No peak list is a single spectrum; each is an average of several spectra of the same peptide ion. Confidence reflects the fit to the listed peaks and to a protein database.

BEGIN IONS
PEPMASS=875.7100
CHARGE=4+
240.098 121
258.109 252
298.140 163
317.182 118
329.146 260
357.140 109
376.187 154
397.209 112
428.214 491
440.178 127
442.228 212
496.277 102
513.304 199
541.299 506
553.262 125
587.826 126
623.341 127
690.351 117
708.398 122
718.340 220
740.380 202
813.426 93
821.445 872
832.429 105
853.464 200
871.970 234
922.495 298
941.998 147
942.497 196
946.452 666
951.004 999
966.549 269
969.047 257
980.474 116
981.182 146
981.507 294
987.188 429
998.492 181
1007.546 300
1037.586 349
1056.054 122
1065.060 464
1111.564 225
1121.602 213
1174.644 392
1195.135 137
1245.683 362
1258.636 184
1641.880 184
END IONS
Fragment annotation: y6 740.380; y7 853.464; y8 966.549; y9 1037.586; y10 1174.644; y10++ 587.826; y11 1245.683; y11++ 623.341; y13++ 708.398; y15 1641.880; y15++ 821.445; y16++ 871.970; y17++ 922.495; y18++ 951.004; y19++ 1007.546; y20++ 1065.060; y21++ 1121.602; y22++ 1195.135; y28+++ 987.188; b4 428.214; b5 541.299; b11 1111.564; b12 1258.636; y18-H2O++ 941.998; y18-NH3++ 942.497; y20-H2O++ 1056.054; b10-H2O 980.474; a5 513.304; int. EQ-H2O 240.098; int. EQ 258.109; int. PEA 298.140; int. AEQ 329.146; int. PN(deam)GS 357.140; int. FID 376.187; int. PEAV 397.209; int. AEQI 442.228
Best match: VAEQIPN(deam)GSTLFIDIGTTPEAVAHALLNHSNLR
P(correct): 0.99
Elemental formula: C154H247N43O50 | Calculated monoisotopic mass: 3498.8107 Da | Bonds covered: 17 of 32 | Protein: Glycerol-3-phosphate regulon repressor (glpR, P0ACL0) | Organism: Escherichia coli

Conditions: Source organism: Escherichia coli. The method of fragmentation was HCD.